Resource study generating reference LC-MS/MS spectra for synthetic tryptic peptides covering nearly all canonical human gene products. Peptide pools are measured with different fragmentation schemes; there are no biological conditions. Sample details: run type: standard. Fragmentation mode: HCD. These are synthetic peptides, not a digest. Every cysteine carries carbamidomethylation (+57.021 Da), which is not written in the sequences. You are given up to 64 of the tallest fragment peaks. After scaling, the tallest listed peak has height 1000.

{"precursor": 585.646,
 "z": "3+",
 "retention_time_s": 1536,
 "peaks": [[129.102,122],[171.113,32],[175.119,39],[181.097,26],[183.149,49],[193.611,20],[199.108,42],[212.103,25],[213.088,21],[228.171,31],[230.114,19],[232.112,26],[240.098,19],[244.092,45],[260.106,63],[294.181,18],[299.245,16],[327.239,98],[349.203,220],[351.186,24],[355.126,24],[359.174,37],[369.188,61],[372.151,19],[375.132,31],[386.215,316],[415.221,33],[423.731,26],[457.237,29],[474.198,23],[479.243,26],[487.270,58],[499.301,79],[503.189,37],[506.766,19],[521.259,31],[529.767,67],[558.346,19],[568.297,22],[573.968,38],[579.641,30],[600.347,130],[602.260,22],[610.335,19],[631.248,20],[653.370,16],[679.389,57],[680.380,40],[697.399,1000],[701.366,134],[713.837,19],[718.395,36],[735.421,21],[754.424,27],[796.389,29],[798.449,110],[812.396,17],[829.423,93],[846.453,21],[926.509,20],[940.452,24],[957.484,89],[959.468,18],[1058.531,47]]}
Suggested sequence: KVVCVDQQTPTIPNR (confidence 99%)
Molecular formula: C74H127N23O24S; Theoretical neutral mass: 1753.9145 Da; Backbone bonds with an ion: 11 of 14; Stretches of unproven order: K1-V2, V5-D6, P13-N14
What each peak is:
internal-TP-CO	171.113
y1	175.119
internal-TP-H2O	181.097
y3 2+	193.611
internal-TP	199.108
internal-PN	212.103
b2	228.171
internal-QT	230.114
internal-VC-CO	232.112
internal-DQ	244.092
internal-VC	260.106
a3	299.245
b3	327.239
y6 2+	349.203
b6 2+	351.186
internal-VVC	359.174
y3-NH3	369.188
internal-DQQ	372.151
internal-CVD	375.132
y3	386.215
b8 2+	479.243
b4	487.270
y4	499.301
internal-CVDQ	503.189
b9-NH3 2+	521.259
b9 2+	529.767
precursor-H2O 3+	579.641
y5	600.347
y6-H2O	679.389
y6	697.399
b6	701.366
y7	798.449
b7-NH3	812.396
b7	829.423
y8	926.509
b8-NH3	940.452
b8	957.484
b9	1058.531